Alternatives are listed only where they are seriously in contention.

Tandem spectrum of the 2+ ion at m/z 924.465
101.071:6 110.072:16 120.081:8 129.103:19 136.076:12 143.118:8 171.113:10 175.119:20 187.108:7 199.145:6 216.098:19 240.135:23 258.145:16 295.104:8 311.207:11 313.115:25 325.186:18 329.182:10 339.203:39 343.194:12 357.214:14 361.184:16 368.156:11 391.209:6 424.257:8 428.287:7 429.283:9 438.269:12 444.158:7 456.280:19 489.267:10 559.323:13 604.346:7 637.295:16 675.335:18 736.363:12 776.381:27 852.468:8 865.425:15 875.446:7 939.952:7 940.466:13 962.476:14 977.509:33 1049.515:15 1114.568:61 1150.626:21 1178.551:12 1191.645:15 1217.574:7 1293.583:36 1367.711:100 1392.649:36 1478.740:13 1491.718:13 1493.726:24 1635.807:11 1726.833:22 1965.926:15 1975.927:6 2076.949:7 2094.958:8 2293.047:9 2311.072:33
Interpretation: GLSVVVDESSVTGENDLK (firm)
Formula: C77H130N20O32
Calculated mass: 1846.9160 Da
Matched intensity: 33%
Precursor neutral mass: 1846.915 Da
What each peak is:
339.203,b4-H2O
1293.583,y12
1392.649,y13
776.381,y7
240.135,b3-H2O
129.103,y1-H2O
456.280,b5
675.335,y6
258.145,b3
1049.515,y10
962.476,y9
357.214,b4
1491.718,y14
1178.551,y11
438.269,b5-H2O
489.267,y4
171.113,b2
143.118,a2
428.287,a5
875.446,y8

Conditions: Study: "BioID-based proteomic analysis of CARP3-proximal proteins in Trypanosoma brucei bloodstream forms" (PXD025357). Organism: Trypanosoma brucei. Sample conditions: material: cells; time: bloodstream form. Proteins were digested with trypsin. The instrument in this experiment was Q Exactive. The software merged each recognised isotope cluster into one peak at charge 1.